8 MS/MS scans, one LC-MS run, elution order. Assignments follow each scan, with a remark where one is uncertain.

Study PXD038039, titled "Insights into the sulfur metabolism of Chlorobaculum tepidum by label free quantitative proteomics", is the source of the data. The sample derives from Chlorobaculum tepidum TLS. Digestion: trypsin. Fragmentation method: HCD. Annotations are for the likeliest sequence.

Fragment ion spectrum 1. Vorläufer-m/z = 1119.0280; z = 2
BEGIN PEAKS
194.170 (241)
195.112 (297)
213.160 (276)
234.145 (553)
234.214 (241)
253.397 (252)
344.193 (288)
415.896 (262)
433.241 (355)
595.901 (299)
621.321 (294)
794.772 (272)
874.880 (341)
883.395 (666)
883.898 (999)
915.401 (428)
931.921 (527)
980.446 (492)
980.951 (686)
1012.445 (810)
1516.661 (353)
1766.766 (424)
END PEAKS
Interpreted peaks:
234.145,y2 +SK
433.241,y4 +AQ
621.321,y6 +TS
915.401,y19^2
1012.445,y21^2 +PP
213.160,b2 +VL
344.193,y3-18
883.395,y19-64^2
980.446,y21-64^2
883.898,y19-64^2 M+1
980.951,y21-64^2 M+1
Ranking:
1. VLPPPPSSSM[Oxidation]SSNSSGSTSAQSK selected as M+1, 60%
2. something else, 40%

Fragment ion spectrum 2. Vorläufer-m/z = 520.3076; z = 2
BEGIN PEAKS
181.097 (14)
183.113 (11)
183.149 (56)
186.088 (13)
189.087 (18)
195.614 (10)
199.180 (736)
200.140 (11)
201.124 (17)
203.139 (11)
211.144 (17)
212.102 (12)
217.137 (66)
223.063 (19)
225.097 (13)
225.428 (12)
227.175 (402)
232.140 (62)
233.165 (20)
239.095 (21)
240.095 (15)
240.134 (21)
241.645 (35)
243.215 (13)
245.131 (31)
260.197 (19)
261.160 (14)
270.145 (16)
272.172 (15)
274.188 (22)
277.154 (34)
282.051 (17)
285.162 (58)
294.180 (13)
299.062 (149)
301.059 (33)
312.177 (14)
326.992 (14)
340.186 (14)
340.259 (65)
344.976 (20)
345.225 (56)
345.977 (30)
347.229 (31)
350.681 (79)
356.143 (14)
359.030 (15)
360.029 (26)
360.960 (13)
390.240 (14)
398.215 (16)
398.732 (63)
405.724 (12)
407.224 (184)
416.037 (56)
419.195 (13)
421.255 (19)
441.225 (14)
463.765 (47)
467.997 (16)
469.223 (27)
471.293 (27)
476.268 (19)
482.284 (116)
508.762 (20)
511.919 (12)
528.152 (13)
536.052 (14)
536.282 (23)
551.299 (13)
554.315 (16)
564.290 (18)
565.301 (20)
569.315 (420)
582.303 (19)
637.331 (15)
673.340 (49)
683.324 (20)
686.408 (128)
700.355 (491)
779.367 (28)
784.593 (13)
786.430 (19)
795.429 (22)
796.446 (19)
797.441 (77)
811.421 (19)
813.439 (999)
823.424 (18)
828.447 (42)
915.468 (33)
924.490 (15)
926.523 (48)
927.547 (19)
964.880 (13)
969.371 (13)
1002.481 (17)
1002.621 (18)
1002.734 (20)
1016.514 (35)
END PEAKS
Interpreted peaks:
232.140,y2 +GR
345.225,y3 +L
482.284,y4 +H
241.645,y4^2
569.315,y5 +S
285.162,y5^2
700.355,y6 +M
350.681,y6^2
813.439,y7 +L
407.224,y7^2
926.523,y8 +I
463.765,y8^2
227.175,b2 +LI
340.259,b3 +L
551.299,y5-18
683.324,y6-17
795.429,y7-18
398.215,y7-18^2
199.180,a2
217.137,internal LM-28
225.097,internal SH
245.131,internal LM
469.223,internal LMSH
Ranking:
1. LILMSHLGR, 99%

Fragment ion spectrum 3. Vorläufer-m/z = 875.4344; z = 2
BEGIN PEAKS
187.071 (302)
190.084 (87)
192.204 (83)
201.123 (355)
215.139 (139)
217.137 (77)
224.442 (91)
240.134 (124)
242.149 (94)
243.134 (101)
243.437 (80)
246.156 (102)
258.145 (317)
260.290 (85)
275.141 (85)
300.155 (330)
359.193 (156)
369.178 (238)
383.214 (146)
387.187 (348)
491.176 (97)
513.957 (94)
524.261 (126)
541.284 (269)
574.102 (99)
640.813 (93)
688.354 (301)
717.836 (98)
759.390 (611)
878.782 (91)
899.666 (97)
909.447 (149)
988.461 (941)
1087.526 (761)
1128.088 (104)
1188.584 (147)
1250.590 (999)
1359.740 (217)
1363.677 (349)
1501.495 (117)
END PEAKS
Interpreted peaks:
383.214,y3 +AHR
541.284,y5 +GT
688.354,y6 +F
759.390,y7 +A
988.461,y9 +ND
1087.526,y10 +V
1250.590,y11 +Y
1363.677,y12 +I
201.123,b2 +SL
258.145,b3 +G
387.187,b4 +E
524.261,y5-17
240.134,b3-18
369.178,b4-18
359.193,a4
187.071,internal GE
215.139,internal EI-28
243.134,internal EI
300.155,internal LGE
Ranking:
1. SLGEIYVNDAFGTAHR, 98%

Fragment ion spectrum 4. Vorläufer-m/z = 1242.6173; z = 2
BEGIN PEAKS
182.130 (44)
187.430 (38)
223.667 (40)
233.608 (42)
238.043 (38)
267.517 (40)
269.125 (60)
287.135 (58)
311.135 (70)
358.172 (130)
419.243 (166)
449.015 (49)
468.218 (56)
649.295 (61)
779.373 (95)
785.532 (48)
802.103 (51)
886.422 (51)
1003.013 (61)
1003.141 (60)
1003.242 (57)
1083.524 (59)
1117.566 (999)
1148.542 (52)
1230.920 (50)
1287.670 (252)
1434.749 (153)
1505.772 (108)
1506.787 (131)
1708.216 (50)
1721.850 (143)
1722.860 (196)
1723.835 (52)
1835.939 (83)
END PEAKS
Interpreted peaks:
419.243,y3 +MLR
779.373,y7
1117.566,y10 +PQI
1287.670,y12 +GI
1434.749,y13 +F
1505.772,y14 +A
1721.850,y16 +SE
287.135,b3 +GTQ
358.172,b4 +A
649.295,b6 +QY
269.125,b3-18
468.218,b5-18
1506.787,y14 M+1
1722.860,y16 M+1
Ranking:
1. GTQAQYISEAFGIPQISTGDMLR selected as M+1, 90%

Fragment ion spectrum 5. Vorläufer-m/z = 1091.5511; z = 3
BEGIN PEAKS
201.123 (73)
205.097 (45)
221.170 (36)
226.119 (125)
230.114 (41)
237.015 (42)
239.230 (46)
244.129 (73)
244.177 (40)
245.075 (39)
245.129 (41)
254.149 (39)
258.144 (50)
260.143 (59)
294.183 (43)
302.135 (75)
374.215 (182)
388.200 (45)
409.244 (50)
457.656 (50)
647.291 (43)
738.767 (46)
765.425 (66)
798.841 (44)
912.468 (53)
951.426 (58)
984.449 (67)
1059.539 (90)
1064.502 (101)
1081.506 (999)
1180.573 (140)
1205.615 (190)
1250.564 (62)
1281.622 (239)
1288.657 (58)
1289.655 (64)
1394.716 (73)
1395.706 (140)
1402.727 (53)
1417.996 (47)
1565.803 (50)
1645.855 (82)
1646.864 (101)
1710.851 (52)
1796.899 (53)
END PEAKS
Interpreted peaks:
374.215,y3 +AQR
984.449,y8
1081.506,y9 +P
1180.573,y10 +V
1281.622,y11 +T
1394.716,y12 +I
260.143,b2 +MK
388.200,b3 +Q
245.129,b4^2 +T
951.426,b8
1064.502,b9 +L
1250.564,b11 +GE
201.123,internal VT
230.114,internal QT
245.075,internal ED
258.144,internal EK
302.135,internal TAE
Ranking:
1. MKQTAEDFLGEKVTEAVITVPAYFNDAQR selected as M+1, 90%

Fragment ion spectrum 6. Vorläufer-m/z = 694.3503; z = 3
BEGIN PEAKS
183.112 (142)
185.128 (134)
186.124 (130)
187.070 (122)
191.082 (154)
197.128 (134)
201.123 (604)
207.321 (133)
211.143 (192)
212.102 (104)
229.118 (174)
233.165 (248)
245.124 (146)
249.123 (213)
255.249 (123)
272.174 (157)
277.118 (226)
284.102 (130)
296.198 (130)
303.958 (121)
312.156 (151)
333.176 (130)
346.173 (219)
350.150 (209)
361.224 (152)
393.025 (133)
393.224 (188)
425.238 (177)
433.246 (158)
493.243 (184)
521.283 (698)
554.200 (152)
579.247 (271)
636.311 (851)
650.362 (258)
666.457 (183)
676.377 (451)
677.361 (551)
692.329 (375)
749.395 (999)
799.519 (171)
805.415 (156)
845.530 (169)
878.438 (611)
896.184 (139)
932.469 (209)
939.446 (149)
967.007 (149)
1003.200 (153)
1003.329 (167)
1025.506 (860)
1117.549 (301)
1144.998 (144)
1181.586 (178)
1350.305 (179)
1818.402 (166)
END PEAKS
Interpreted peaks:
393.224,y3 +FAR
521.283,y4 +Q
636.311,y5 +D
749.395,y6 +I
878.438,y7 +E
1025.506,y8 +F
1181.586,y10 +GV
201.123,b2 +TV
183.112,b2-18
296.198,b3-18
939.446,b9-17
Ranking:
1. TVLWNGPMGVFEIDQFAR selected as M+1, 85%
2. something else, 15%

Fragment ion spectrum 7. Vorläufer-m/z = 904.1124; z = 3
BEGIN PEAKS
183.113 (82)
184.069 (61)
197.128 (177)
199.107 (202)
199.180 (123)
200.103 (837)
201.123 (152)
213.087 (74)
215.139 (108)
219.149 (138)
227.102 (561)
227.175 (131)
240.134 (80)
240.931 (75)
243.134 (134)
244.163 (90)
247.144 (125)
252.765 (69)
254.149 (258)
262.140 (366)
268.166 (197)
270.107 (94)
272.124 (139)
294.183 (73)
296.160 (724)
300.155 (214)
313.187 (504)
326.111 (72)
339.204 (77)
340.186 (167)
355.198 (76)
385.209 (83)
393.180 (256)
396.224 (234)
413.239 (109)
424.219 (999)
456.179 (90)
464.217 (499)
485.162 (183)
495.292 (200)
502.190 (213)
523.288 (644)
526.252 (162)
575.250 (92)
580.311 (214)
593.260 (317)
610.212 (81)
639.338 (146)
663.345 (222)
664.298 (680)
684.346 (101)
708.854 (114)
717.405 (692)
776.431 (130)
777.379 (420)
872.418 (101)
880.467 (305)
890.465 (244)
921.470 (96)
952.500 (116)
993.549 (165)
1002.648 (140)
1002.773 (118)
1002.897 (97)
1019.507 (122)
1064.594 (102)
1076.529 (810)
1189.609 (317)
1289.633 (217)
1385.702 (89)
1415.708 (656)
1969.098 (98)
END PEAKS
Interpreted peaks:
262.140,y2 +DK
393.180,y3 +M
464.217,y4 +A
593.260,y5 +E
664.298,y6 +A
777.379,y7 +I
890.465,y8 +L
1019.507,y9 +E
1076.529,y10 +G
1189.609,y11 +I
1415.708,y13 +PE
296.160,b3 +[Glu->pyro-Glu]-EIA
424.219,b4 +Q
523.288,b5 +V
580.311,b6 +G
575.250,y5-18
663.345,b7-18
776.431,b8-18
197.128,a2
268.166,a3
396.224,a4
495.292,a5
183.113,internal IS-18
199.107,internal PE-28
199.180,internal LI-28
200.103,internal AQ
201.123,internal IS
213.087,internal DP
215.139,internal TI
227.102,internal PE
227.175,internal LI
243.134,internal EI
272.124,internal AEA
300.155,internal EIG
313.187,internal IAQ
340.186,internal PEI
385.209,internal IAEA
413.239,internal IGEL
526.252,internal PEIGE
639.338,internal PEIGEL
Ranking:
1. [Glu->pyro-Glu]-EIAQVGTISANNDPEIGELIAEAMDK, 70%
2. something else, 30%

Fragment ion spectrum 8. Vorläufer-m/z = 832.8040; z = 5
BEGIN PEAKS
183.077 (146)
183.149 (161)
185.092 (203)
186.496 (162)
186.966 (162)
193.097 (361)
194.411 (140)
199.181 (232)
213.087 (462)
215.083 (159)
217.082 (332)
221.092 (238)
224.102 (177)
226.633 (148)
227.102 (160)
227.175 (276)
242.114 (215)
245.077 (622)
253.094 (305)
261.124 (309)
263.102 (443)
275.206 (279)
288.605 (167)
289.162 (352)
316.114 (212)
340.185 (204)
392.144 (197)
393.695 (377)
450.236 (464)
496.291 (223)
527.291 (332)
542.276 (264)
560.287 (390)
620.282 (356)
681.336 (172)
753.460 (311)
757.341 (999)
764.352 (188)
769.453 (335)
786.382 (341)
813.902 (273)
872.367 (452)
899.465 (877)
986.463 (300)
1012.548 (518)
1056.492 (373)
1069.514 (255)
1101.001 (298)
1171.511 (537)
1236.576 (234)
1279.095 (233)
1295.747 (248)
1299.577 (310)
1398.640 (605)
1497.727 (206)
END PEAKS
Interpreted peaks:
289.162,y2 +NR
620.282,y5 +AME
757.341,y6 +H
872.367,y7 +D
1056.492,y9 +AI
1171.511,y10 +D
1299.577,y11 +Q
1398.640,y12 +V
1497.727,y13 +V
1101.001,y19^2
1236.576,y22^2 +SAL
560.287,b5
786.382,b7 +PE
393.695,b7^2
899.465,b8 +L
450.236,b8^2
1012.548,b9 +L
496.291,b5-64
542.276,b5-18
199.181,internal LL-28
217.082,internal ES
227.102,internal PE
227.175,internal LL
245.077,internal DE
253.094,internal DH
263.102,internal FD
316.114,internal DEA
340.185,internal PEL
392.144,internal FDE
Ranking:
1. AM[Oxidation]VKNPELLIFDEATSALDN[Deamidated]ESEKVVQDAIDHAMENR, 65%
2. AM[Oxidation]VKNPELLIFDEATSALDNESEKVVQDAIDHAMENR selected as M+1, 20%
Deamidation and a 13C precursor both add about 1 Da.